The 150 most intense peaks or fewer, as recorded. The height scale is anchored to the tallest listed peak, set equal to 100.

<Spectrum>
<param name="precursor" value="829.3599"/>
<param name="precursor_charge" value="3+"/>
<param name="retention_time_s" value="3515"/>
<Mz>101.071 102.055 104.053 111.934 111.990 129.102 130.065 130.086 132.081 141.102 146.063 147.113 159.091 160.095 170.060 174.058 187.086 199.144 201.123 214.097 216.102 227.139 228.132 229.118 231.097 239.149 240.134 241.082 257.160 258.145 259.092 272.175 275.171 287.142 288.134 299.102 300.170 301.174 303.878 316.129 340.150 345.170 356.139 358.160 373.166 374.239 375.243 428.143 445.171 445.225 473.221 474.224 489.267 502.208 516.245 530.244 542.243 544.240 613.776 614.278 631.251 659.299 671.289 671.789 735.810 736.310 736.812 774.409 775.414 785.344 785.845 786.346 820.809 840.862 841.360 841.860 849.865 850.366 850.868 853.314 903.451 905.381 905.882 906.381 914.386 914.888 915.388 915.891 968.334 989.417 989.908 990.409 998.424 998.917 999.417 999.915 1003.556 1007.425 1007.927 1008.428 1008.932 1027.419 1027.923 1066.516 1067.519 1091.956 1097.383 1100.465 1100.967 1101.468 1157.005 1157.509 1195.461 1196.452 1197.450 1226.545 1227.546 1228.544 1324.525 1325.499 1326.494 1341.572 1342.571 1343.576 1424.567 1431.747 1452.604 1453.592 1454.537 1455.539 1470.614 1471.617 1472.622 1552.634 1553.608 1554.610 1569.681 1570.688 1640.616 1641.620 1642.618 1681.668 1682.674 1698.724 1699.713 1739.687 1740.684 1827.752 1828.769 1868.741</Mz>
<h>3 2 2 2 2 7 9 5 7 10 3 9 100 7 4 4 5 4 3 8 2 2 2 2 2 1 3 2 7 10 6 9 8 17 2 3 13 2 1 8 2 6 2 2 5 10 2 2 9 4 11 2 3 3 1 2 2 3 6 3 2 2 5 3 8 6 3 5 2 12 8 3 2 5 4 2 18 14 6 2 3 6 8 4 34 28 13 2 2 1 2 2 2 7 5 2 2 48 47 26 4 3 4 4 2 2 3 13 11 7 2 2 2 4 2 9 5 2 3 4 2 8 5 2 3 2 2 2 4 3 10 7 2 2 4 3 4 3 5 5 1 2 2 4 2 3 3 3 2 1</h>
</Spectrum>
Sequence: [+42.0106]-MLWWEEVEDC[+57.0215]YEREDVQK (very high)
PTMs: acetylation on the N-terminus and carbamidomethylation on C10
Formula: C109H156N26O37S2
Precursor mass error: +0.5 ppm
Explained intensity: 83%
Source protein: Dystrophin (DMD, P11532)
Protein positions: 1-18
Measured neutral mass: 2485.058 Da
Fragment ions: 159.091 is immonium W | 1007.425 is y(15)++ | 1007.927 is y(15)++ iso1 | 914.386 is y(14)++ | 914.888 is y(14)++ iso1 | 1008.428 is y(15)++ iso2 | 849.865 is y(13)++ | 287.142 is b(2) | 850.366 is y(13)++ iso1 | 1100.465 is y(16)++ | 915.388 is y(14)++ iso2 | 300.170 is internal-LW | 785.344 is y(12)++ | 473.221 is b(3) | 1100.967 is y(16)++ iso1 | 1470.614 is y(11) | 374.239 is y(3) | 258.145 is y(2)-NH3 | 272.175 is internal-LW-CO | 147.113 is y(1) | 445.171 is internal-WEE | 1226.545 is y(9) | 785.845 is y(12)++ iso1 | 735.810 is y(11)++ | 1341.572 is y(10) | 275.171 is y(2) | 316.129 is internal-WE | 905.882 is y(14)-H2O++ iso1 | 1101.468 is y(16)++ iso2 | 160.095 is immonium W iso1 | 1471.617 is y(11) iso1 | 129.102 is y(1)-H2O | 998.917 is y(15)-NH3++ | 257.160 is y(2)-H2O | 850.868 is y(13)++ iso2 | 905.381 is y(14)-H2O++ | 345.170 is internal-WW-CO | 736.310 is y(11)++ iso1 | 613.776 is y(9)++ | 259.092 is internal-EE | 774.409 is y(6) | 1342.571 is y(10) iso1 | 999.417 is y(15)-NH3++ iso1 | 1227.546 is y(9) iso1 | 840.862 is y(13)-H2O++ | 130.086 is y(1)-NH3 | 373.166 is internal-WW | 671.289 is y(10)++ | 445.225 is a(3) | 1569.681 is y(12) | 1698.724 is y(13) | 906.381 is y(14)-H2O++ iso2 | 841.360 is y(13)-H2O++ iso1 | 174.058 is b(1) | 1066.516 is y(8) | 1008.932 is y(15)++ iso3 | 786.346 is y(12)++ iso2 | 671.789 is y(10)++ iso1 | 146.063 is a(1) | 1570.688 is y(12) iso1 | 903.451 is y(7) | 614.278 is y(9)++ iso1 | 1827.752 is y(14) | 101.071 is immonium Q | 502.208 is internal-WWE | 736.812 is y(11)++ iso2 | 544.240 is internal-WEEV | 489.267 is y(4) | 201.123 is internal-EV-CO | 104.053 is immonium M | 1699.713 is y(13) iso1 | 1157.509 is y(17)++ iso1 | 474.224 is b(3) iso1 | 340.150 is internal-EEV-H2O | 659.299 is b(4) | 999.915 is y(15)-NH3++ iso2 | 1453.592 is y(11)-NH3 | 358.160 is internal-EEV | 1472.622 is y(11) iso2 | 1343.576 is y(10) iso2 | 1228.544 is y(9) iso2 | 301.174 is internal-LW iso1 | 1452.604 is y(11)-H2O | 228.132 is internal-VQ | 241.082 is internal-EE-H2O | 1828.769 is y(14) iso1 | 375.243 is y(3) iso1 | 841.860 is y(13)-H2O++ iso2 | 775.414 is y(6) iso1 | 1157.005 is y(17)++ | 102.055 is immonium E | 231.097 is internal-EE-CO | 915.891 is y(14)++ iso3 | 1091.956 is y(16)-NH3++ | 1067.519 is y(8) iso1 | 288.134 is internal-WE-CO | 229.118 is internal-EV | 631.251 is internal-WWEE

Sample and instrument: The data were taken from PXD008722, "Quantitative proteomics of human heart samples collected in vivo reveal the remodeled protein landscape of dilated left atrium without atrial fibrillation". The sample originates from Homo sapiens. Sample details: material: right atrium biopsy; clinical group: mitral valve regurgitation; fraction: 3. The protease used was trypsin. Acquired on Q Exactive with HCD.